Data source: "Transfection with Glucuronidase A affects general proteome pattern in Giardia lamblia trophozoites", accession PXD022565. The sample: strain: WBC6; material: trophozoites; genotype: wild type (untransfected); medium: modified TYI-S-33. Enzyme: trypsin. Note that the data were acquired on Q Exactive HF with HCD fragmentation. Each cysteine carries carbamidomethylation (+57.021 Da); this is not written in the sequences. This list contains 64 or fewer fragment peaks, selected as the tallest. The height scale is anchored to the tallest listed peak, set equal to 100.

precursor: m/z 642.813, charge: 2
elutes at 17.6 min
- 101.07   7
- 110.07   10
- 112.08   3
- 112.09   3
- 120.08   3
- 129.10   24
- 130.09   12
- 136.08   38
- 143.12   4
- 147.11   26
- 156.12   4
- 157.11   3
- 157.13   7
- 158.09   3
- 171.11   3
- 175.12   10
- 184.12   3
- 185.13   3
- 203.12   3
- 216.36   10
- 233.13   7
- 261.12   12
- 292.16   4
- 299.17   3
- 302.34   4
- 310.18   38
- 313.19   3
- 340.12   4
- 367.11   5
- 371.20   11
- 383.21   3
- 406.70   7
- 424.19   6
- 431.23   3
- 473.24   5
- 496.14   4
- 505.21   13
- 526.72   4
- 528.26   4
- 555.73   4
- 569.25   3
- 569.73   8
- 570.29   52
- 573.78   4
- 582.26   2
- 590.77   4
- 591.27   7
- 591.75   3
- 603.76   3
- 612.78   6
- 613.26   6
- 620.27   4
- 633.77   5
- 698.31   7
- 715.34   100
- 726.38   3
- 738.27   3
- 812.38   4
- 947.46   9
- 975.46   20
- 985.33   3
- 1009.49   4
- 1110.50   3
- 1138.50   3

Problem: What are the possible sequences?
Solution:
#1 RVDAGTDPYYK (confidence 99%)

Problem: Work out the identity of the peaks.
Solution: {"imm R-NH3": 112.09, "y1-H2O+": 129.10, "y1-NH3+": 130.09, "imm Y": 136.08, "y1+": 147.11, "int(PY-CO)": 233.13, "int(PY)": 261.12, "y2-H2O+": 292.16, "y2+": 310.18, "b3+": 371.20, "b8++": 406.70, "int(PYY)": 424.19, "y3+": 473.24, "y4+": 570.29, "b7-NH3+": 698.31, "b7+": 715.34, "a9+": 947.46, "b9+": 975.46, "y10-H2O+": 1110.50}

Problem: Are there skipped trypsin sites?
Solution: Missed cleavages: 1; C-terminal to R1.

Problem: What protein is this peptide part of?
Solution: Aminoacyl-histidine dipeptidase (QR46_3113, A0A132NS03), residues 217 to 227.